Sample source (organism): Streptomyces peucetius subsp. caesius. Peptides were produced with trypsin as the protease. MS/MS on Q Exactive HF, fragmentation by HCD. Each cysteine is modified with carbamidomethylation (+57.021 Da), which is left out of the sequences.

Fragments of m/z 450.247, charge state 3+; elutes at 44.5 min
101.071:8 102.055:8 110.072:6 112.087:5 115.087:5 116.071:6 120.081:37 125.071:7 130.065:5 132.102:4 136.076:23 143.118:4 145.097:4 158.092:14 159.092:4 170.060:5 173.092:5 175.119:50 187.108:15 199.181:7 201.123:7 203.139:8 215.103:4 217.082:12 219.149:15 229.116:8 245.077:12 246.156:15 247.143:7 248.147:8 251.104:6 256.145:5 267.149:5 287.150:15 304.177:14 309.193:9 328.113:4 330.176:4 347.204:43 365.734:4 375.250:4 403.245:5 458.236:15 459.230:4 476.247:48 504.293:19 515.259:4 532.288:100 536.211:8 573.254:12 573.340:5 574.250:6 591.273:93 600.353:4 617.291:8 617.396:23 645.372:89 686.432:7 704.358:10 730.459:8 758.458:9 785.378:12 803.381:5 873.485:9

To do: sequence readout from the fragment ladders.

With m/z 450.247 and charge 3+, the precursor has a neutral mass of 1347.719 Da.

y series from the C-terminal end, starting value H2O + H+ (19.018):
y1 175.119: +156.101 = R
y2 246.156: +71.037 = A
y3 347.204: +101.048 = T
y4 476.247: +129.043 = E
y5 591.273: +115.026 = D
y6 704.358: +113.085 = L/I
Difference between MH+ and the last y ion: 644.37 = a stretch of undetermined residues

b ions: N-terminus first, starting mass one proton (1.007):
b2 304.177: +303.170 = a gap consistent with F + R
b3 403.245: +99.068 = V
b4 532.288: +129.043 = E
b5 645.372: +113.084 = L/I
b6 758.458: +113.086 = L/I
b7 873.485: +115.027 = D

So far the sequence reads {303.170}VELLDETAR, with masses in place of the unread parts. Read L as L or I.

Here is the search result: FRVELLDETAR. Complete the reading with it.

FR accounts for the 303.170 gap (calc. 303.170).
Its calculated mass is 1347.715 Da, and the precursor gives 1347.719.

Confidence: 99%
Annotation:
mz,ion
102.055,imm(E)
112.087,imm(R-NH3)
120.081,imm(F)
145.097,int. TA-CO
158.092,y1-NH3
173.092,int. TA
175.119,y1
201.123,int. VE-CO
217.082,int. DE-CO
229.116,int. VE
245.077,int. DE
246.156,y2
287.150,b2-NH3
304.177,b2
330.176,y3-NH3
347.204,y3
375.250,a3
403.245,b3
458.236,y4-H2O
476.247,y4
504.293,a4
515.259,b4-NH3
532.288,b4
574.250,y5-NH3
591.273,y5
645.372,b5
704.358,y6
730.459,a6
758.458,b6
873.485,b7